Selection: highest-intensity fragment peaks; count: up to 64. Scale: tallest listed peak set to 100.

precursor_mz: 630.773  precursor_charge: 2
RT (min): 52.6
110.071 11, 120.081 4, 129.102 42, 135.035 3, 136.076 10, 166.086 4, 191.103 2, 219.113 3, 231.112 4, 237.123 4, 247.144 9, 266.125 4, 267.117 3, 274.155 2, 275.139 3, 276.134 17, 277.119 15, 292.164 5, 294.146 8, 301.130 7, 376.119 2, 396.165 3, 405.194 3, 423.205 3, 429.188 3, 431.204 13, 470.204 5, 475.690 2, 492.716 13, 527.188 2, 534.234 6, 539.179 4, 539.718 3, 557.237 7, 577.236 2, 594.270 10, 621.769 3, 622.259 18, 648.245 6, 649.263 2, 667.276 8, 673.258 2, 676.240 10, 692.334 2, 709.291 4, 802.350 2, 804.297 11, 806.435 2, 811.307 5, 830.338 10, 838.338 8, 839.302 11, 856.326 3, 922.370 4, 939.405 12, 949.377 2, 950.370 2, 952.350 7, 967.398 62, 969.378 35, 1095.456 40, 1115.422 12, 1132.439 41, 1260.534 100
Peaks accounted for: 110.071 = immonium H, 120.081 = immonium F, 136.076 = immonium Y, 166.086 = y1, 266.125 = int HQ, 274.155 = b2-H2O, 275.139 = b2-NH3, 276.134 = y2-H2O, 277.119 = y2-NH3, 292.164 = b2, 294.146 = y2, 301.130 = int YH, 376.119 = int MED, 405.194 = b3-H2O, 423.205 = b3, 429.188 = int YHQ, 431.204 = y3, 475.690 = b7-NH3++, 534.234 = b4-H2O, 539.179 = int YMED, 539.718 = b8-NH3++, 577.236 = y4-NH3, 594.270 = y4, 621.769 = prec-H2O++, 622.259 = prec-NH3++, 649.263 = b5-H2O, 667.276 = b5, 709.291 = y5, 830.338 = b6, 838.338 = y6, 939.405 = a7, 950.370 = b7-NH3, 952.350 = y7-NH3, 967.398 = b7, 969.378 = y7, 1095.456 = b8, 1115.422 = y8-NH3, 1132.439 = y8, 1260.534 = prec
Rank 1: KYMEDYHQF
Assignment confidence: confident
Elemental formula: C58H77N13O17S
Calculated mass: 1259.5281 Da
Share of listed intensity explained: 76%
Organism: Homo sapiens
Order not fixed by the main ion series: none

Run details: Source organism: Homo sapiens. Sample details: material: primary tumor tissue (large intestine); clinical group: colorectal adenocarcinoma; extract: HLA class I peptides (W6/32 immunoprecipitation). No protease was used to prepare these peptides. Analysis was carried out on Orbitrap Ascend.